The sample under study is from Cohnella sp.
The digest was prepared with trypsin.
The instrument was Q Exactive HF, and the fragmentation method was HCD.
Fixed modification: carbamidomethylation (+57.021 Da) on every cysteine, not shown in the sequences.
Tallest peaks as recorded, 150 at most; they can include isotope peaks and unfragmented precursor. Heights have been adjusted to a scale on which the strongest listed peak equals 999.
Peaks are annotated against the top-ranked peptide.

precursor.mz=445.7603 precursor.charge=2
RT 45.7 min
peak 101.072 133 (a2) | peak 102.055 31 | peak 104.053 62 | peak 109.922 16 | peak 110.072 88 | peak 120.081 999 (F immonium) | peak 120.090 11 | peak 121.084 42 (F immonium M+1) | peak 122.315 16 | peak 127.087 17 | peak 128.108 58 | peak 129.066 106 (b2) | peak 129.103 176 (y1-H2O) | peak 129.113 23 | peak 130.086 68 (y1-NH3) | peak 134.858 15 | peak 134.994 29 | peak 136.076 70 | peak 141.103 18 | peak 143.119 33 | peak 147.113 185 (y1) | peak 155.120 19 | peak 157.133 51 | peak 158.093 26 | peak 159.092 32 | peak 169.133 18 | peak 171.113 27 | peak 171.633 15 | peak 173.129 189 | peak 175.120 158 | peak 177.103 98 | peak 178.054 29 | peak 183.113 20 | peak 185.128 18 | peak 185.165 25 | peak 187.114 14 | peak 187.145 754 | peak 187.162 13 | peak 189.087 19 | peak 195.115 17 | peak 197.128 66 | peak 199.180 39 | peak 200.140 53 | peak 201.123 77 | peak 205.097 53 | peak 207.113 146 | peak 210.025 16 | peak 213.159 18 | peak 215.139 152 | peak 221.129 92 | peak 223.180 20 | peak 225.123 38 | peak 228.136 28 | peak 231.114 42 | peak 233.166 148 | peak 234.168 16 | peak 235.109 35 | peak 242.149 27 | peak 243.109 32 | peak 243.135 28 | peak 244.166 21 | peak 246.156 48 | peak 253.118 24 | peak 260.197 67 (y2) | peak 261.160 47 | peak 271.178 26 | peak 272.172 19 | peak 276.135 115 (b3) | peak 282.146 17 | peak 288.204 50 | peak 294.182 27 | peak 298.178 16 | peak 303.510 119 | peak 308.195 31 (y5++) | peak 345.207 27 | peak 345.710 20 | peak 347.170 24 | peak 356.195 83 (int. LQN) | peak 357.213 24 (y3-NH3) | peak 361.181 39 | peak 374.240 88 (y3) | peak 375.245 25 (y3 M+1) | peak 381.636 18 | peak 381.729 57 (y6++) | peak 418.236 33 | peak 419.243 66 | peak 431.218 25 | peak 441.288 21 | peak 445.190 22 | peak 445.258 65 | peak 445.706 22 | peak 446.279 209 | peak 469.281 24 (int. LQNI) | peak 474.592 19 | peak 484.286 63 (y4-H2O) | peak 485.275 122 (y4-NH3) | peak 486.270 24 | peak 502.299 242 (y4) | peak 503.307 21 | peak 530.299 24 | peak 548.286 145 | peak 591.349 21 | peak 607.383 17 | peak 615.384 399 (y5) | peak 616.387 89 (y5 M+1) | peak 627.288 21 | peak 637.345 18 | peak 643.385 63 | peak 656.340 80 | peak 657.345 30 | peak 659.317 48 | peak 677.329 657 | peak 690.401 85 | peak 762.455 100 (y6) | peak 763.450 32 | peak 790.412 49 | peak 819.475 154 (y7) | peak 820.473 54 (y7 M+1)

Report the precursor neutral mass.
The value is 889.506 Da, the product of (m/z − 1.00728) and 2.

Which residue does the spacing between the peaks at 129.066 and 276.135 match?
They sit 147.069 apart, and that matches phenylalanine (F) (residue mass 147.068).

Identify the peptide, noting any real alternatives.
AGFLQNIK, probability 99%
Probable second peptide in the scan: TLEEMLR (2+, m/z 446.24): 175.120 [y1] | 215.139 [b2] | 288.204 [y2] | 419.243 [y3] | 548.286 [y4] | 677.329 [y5] | 790.412 [y6]